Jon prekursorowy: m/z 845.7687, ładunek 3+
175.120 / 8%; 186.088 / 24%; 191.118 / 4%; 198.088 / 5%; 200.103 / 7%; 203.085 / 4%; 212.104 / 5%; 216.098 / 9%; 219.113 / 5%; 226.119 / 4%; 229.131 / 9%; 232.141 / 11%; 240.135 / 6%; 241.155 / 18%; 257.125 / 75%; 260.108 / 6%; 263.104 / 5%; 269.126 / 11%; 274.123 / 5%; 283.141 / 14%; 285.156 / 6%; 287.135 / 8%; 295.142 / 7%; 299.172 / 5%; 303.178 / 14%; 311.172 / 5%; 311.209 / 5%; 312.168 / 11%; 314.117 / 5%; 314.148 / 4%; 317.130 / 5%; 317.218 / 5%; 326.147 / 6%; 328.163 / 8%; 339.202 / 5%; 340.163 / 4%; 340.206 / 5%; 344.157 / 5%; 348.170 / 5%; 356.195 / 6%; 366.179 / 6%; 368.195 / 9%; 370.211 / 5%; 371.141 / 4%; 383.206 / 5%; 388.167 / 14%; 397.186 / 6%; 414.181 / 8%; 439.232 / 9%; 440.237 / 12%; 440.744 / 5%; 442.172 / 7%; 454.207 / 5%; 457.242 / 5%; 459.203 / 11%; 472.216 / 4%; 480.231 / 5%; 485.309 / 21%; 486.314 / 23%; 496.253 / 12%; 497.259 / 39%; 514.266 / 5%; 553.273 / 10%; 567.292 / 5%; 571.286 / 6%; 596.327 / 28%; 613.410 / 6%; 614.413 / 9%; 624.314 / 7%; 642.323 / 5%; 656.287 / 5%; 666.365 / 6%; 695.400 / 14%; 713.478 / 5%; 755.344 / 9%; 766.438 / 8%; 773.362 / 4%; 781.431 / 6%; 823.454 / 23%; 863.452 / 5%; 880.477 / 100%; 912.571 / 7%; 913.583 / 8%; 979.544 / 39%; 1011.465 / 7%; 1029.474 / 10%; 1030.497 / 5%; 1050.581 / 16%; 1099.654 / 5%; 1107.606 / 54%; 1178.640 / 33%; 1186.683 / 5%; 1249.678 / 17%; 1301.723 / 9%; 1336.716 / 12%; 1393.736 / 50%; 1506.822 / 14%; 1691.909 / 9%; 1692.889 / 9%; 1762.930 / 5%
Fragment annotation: y1 +R 175.120; y2 +G 232.141; y3 +A 303.178; y4 +H 440.237; y5 +G 497.259; y6 +V 596.327; y7 +V 695.400; y8 +A 766.438; y9 +G 823.454; y10 +G 880.477; y10++ 440.744; y11 +V 979.544; y12 +A 1050.581; y13 +G 1107.606; y14 +A 1178.640; y15 +A 1249.678; y16 +S 1336.716; y17 +G 1393.736; y18 +I 1506.822; y21 +GGA 1691.909; y22 +A 1762.930; b3 +AGQ 257.125; b4 +M 388.167; b5 +A 459.203; b9 773.362; b13 1029.474; y5-NH3 480.231; y10-NH3 863.452; b4-NH3 371.141; b5-NH3 442.172; b8-H2O 656.287; b9-H2O 755.344; b13-H2O 1011.465; a3 229.131; int GQ 186.088; int GGT-H2O 198.088; int AAG 200.103; int MA 203.085; int GGT 216.098; int QM 260.108; int VAGG 285.156; int AGGT 287.135; int GGAI 299.172; int GQM 317.130
First choice: AGQMAGGTVAGGAIGSAAGAVGGAVVGHAGR
Chance of being right: 99%
Modifications: none
Elemental formula: C104H175N37O35S
Calculated mass: 2534.2772 Da
Share of listed intensity explained: 65%
Bond coverage: 23 of 30
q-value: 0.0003
Protein match: Glycine-zipper-containing OmpA-like membrane domain-containing protein (NITMOv2_2440, A0A0K2GD29)
Protein positions: 77-107
Organism: Nitrospira moscoviensis
Observed mass: 2534.284 Da
Order not fixed by the main ion series: A1-Q3, G6-V9, G11-A13

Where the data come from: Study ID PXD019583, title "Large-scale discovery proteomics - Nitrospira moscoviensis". In terms of species, the sample is from Nitrospira moscoviensis. The digesting enzyme was trypsin. Data were collected on Q Exactive.